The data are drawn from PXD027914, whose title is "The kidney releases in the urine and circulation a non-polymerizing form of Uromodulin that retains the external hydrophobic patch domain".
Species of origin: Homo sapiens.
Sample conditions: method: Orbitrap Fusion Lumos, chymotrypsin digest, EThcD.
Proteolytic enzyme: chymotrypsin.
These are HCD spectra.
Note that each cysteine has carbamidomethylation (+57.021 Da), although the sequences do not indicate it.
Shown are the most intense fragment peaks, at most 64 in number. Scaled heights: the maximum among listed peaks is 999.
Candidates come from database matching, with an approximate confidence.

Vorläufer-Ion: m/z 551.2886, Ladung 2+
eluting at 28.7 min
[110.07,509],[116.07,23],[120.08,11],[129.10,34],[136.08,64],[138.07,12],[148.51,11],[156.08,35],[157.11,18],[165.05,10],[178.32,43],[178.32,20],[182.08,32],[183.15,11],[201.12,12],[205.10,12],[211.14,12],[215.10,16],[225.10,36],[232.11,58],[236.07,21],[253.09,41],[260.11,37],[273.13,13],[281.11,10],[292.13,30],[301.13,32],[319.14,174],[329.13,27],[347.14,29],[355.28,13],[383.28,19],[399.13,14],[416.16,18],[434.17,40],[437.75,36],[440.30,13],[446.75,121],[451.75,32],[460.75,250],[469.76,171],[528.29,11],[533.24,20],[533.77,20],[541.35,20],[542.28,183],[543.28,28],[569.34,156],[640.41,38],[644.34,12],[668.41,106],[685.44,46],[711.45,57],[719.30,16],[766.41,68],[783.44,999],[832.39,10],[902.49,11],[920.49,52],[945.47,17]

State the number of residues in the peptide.
Number of residues: 9.

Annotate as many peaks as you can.
y1 182.08; y2 319.14; y3 434.17; y4 533.24; y6 719.30; y7 832.39; y8 945.47; b3 383.28; b4 440.30; b5 569.34; b6 668.41; b7 783.44; b8 920.49; b8 2+ 460.75; y2-H2O 301.13; y3-H2O 416.16; b7-NH3 766.41; b8-H2O 902.49; b8-H2O 2+ 451.75; a3 355.28; a5 541.35; a6 640.41; p-H2O 2+ 542.28; internal-VD 215.10; internal-DH-CO 225.10; internal-DH 253.09; immonium H 110.07; immonium Y 136.08

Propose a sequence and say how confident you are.
RLLGEVDHY (confidence 99%)

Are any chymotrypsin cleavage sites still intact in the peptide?
2, on the C-terminal side of L2 and L3.

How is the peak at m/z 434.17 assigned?
mz=434.17; ion=y3; description=the last 3 residues (DHY), charge 1+